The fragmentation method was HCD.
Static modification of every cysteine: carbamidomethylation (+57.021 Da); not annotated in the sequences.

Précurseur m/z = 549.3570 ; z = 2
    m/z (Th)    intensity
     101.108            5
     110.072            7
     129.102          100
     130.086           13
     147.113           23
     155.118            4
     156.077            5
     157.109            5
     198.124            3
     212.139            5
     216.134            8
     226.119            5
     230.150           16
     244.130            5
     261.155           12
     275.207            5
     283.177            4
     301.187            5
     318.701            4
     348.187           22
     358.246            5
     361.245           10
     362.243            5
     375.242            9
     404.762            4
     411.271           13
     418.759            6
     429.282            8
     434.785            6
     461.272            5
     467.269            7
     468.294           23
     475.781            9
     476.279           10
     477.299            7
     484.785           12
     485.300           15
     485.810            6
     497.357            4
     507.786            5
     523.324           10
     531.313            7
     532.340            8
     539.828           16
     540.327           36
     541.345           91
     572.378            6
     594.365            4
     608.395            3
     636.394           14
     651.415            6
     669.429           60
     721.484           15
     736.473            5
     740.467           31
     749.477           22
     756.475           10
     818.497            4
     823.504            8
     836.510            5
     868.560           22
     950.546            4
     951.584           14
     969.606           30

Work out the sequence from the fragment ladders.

Precursor neutral mass is 1096.699 Da (m/z 549.3570, charge state 2+).

Stepping through the y ions from the C-terminus, beginning from water plus a proton (19.018):
y1 147.113: +128.095 = K
y2 275.207: +128.094 = K
y3 362.243: +87.036 = S
y5 572.378: +210.135 = a gap that may be L/I + P (this step gives no order)
y6 669.429: +97.051 = P
y7 740.467: +71.038 = A
y8 868.560: +128.093 = K
y9 969.606: +101.046 = T
Interval from the last y ion to the full peptide (MH+): 128.10 = K

b ladder, read from the N-terminal end, beginning with a proton (1.007):
b2 230.150: +229.143 = a gap that may be K + T (this step gives no order)
b3 358.246: +128.096 = K
b4 429.282: +71.036 = A
b(n) 736.473: +307.191 = a gap of unknown composition
b(n) 823.504: +87.031 = S
From: last b ion; to: whole peptide (MH+ - H2O); difference: 256.19 = a mass that would fit K + K

Putting the steps together: KTKAP[210.135 Da]SKK. This is not a full sequence.

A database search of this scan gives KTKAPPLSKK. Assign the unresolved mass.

Gap 210.135 -> PL (210.137)
Whole peptide: calculated 1096.697 Da, measured 1096.699.

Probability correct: 99%
Assigned peaks: {"a1": 101.108, "y1-H2O": 129.102, "y1-NH3": 130.086, "y1": 147.113, "b2-H2O": 212.139, "b2": 230.150, "y2": 275.207, "int. TKA-H2O": 283.177, "int. TKA": 301.187, "b3": 358.246, "y3": 362.243, "b4-H2O": 411.271, "b4": 429.282, "y8²⁺": 434.785, "int. PPLSK": 523.324, "y5": 572.378, "y6-H2O": 651.415, "y6": 669.429, "b7": 736.473, "y7": 740.467, "b8": 823.504, "y8": 868.560, "y9": 969.606}